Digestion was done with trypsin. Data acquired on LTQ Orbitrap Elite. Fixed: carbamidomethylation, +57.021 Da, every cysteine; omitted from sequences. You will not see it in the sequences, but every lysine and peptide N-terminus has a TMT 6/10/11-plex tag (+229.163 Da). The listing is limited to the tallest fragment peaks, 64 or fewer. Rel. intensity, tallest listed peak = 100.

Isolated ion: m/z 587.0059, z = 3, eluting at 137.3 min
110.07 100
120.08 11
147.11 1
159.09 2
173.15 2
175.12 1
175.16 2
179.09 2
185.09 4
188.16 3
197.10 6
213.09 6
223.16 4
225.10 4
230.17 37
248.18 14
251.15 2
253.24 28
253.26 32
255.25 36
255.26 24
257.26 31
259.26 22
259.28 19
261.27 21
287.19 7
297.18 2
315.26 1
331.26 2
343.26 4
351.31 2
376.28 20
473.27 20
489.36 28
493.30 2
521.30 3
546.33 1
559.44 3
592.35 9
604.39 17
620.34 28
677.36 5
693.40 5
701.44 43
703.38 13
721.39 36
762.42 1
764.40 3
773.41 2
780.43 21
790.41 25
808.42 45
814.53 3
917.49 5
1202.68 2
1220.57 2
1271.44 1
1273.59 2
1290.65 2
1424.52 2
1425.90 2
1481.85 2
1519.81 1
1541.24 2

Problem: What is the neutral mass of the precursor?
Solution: Subtract 1.00728 from the m/z and multiply the result by 3: 1757.996 Da.

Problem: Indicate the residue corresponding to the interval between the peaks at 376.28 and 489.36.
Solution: The distance between the peaks is 113.08, which fits the residue mass of leucine or isoleucine (L/I), 113.08.

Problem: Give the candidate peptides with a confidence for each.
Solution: GWFTSHLPDLK
How sure: very strong, 99%

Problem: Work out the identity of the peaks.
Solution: 376.28 y1 | 489.36 y2 | 604.39 y3 | 701.44 y4 | 814.53 y5 | 287.19 b1 | 473.27 b2 | 620.34 b3 | 721.39 b4 | 808.42 b5 | 703.38 b4-H2O | 790.41 b5-H2O | 592.35 a3 | 693.40 a4 | 780.43 a5 | 185.09 internal PD-CO | 197.10 internal SH-CO | 213.09 internal PD | 223.16 internal HL-CO | 225.10 internal SH | 251.15 internal HL | 110.07 immonium H | 120.08 immonium F | 159.09 immonium W | 230.17 whole tag

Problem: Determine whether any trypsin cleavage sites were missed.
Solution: Missed cleavages: none.

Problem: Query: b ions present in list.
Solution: b1, b2, b3, b4 and b5.

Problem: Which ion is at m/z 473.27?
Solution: The ion at m/z 473.27 is b2, corresponding to the first 2 residues (GW), charge 1+.

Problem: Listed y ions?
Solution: y1, y2, y3, y4 and y5.